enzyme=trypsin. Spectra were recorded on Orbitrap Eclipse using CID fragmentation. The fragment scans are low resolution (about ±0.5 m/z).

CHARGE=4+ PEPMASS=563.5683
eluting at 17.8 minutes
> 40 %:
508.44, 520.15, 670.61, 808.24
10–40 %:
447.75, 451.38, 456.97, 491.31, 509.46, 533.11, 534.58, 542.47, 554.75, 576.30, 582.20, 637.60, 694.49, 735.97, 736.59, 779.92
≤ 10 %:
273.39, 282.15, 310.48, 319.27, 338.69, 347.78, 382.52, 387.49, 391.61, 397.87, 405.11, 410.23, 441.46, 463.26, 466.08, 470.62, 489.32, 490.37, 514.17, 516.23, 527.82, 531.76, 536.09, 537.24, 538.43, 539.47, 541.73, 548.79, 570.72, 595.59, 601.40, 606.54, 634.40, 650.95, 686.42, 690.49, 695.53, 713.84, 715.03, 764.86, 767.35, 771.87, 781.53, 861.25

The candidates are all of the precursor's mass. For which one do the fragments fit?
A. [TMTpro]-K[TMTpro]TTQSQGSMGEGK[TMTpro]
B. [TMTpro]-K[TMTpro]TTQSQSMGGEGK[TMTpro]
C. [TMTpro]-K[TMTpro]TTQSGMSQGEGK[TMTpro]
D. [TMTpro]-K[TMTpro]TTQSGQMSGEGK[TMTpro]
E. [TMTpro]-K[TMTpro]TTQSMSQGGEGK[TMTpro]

D, namely [TMTpro]-K[TMTpro]TTQSGQMSGEGK[TMTpro]. Matched b and y ions by option: 14 for A, 12 for B, 13 for C, 17 for D and 12 for E.

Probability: 99%
Ion assignments:
y1 451.38
y2 508.44
y3 637.60
y4 694.49
y5 781.53
y5^2 391.61
y6^2 456.97
b4^2 534.58
b7^2 670.61
b8^2 735.97
b9^2 779.92
b10^2 808.24
y2+i 509.46
y4+i 695.53